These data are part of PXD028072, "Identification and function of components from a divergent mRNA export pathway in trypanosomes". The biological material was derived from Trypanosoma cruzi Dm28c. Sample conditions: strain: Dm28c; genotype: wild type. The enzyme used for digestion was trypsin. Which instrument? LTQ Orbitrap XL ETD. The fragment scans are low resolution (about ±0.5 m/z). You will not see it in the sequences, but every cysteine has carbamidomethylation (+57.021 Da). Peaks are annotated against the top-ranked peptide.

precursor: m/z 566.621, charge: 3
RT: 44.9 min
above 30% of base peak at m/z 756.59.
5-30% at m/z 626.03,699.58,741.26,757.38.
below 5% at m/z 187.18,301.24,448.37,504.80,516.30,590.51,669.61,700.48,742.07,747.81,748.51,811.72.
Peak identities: 590.51 is y9++, 626.03 is y10++ +A, 699.58 is y11++ +F, 756.59 is y12++ +N, 504.80 is y12+++, 187.18 is b2 +SV, 301.24 is b3 +N, 448.37 is b4 +F
Top hit: SVNFAQERYDEIVK
Estimated probability: 90%
Other possibilities: nothing close
Chemical formula: C75H116N20O25
Theoretical neutral mass: 1696.8420 Da
Bonds covered: 4 of 13
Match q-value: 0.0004
Source protein: Elongation factor 1-alpha (Ef-1-alpha) (TCDM_04654, V5DGZ5)
Neutral mass: 1696.841 Da
Stretches of unproven order: S1-V2, Q6-K14